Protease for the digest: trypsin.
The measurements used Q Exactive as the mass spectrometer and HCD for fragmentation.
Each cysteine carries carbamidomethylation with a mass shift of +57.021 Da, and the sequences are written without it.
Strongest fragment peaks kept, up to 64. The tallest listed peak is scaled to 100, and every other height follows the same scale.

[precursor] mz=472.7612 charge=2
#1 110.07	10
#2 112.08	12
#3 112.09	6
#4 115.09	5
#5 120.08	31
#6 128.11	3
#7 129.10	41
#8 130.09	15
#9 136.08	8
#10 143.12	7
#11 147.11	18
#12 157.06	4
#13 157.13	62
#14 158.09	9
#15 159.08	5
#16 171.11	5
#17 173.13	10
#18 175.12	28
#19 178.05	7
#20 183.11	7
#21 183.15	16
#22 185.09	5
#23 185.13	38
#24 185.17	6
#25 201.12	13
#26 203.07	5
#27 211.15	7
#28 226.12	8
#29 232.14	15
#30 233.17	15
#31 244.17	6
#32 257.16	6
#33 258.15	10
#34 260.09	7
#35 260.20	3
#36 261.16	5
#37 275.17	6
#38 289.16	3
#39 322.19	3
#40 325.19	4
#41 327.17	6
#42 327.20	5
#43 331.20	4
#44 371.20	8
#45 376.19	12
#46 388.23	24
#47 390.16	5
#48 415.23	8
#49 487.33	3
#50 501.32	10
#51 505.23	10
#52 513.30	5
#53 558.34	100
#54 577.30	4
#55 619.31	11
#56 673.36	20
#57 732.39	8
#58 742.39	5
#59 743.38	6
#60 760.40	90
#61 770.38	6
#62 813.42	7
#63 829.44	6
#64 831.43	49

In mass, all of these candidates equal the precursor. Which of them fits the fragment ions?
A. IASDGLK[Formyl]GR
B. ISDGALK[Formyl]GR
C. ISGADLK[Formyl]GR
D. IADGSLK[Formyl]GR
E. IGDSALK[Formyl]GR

Option A. Ion types: b and y; matched: 9 for A, 6 for B, 7 for C, 7 for D and 6 for E.

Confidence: fairly confident
Assigned peaks:
immonium R-NH3: 112.09
internal-GL-CO: 143.12
a2: 157.13
y1-NH3: 158.09
internal-AS: 159.08
internal-GL: 171.11
y1: 175.12
b2: 185.13
internal-SD: 203.07
y2: 232.14
a3: 244.17
internal-SDG: 260.09
internal-GLK[Formyl]: 327.20
y3-NH3: 371.20
y3: 388.23
y4: 501.32
y5: 558.34
y6: 673.36
y7-H2O: 742.39
y7: 760.40
y8-H2O: 813.42
y8: 831.43